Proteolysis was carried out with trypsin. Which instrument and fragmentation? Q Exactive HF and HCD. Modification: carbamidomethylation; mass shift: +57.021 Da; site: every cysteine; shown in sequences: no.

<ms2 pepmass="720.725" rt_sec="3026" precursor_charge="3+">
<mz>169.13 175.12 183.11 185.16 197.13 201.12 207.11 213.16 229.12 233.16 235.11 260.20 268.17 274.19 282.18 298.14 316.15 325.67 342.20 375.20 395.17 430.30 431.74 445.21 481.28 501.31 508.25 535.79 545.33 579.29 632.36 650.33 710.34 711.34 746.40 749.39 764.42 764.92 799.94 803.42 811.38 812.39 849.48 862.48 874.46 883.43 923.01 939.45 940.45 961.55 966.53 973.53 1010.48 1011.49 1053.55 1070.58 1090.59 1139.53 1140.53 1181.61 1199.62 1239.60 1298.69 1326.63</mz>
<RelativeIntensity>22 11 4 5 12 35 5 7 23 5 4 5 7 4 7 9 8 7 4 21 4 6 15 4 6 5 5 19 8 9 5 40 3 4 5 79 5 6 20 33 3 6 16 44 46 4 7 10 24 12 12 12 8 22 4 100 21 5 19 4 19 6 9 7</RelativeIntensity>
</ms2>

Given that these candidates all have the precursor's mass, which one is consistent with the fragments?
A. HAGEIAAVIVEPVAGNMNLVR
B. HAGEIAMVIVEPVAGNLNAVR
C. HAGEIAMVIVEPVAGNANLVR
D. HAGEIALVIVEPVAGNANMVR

Answer: A
b and y ions matched in the spectrum: 24 for A, 6 for B, 7 for C and 5 for D.

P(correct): 99%
Fragment ions:
- 169.13: internal-PV-CO
- 175.12: y1
- 185.16: internal-VI-CO
- 197.13: internal-PV
- 213.16: internal-VI
- 229.12: internal-VE
- 268.17: internal-PVA
- 274.19: y2
- 325.67: b7++
- 342.20: internal-IVE
- 375.20: b8++
- 395.17: b4
- 431.74: b9++
- 481.28: b10++
- 501.31: y4
- 508.25: b5
- 535.79: y10++
- 579.29: b6
- 632.36: y5
- 650.33: b7
- 746.40: y6
- 749.39: b8
- 803.42: y7
- 862.48: b9
- 874.46: y8
- 961.55: b10
- 973.53: y9
- 1053.55: y10-NH3
- 1070.58: y10
- 1090.59: b11
- 1181.61: y11-H2O
- 1199.62: y11
- 1298.69: y12
Likely also present: ISVEAGATWYWR (2+, m/z 719.86): b2 201.12, y4 710.34, y5 811.38, y7 939.45, y8 1010.48, y9 1139.53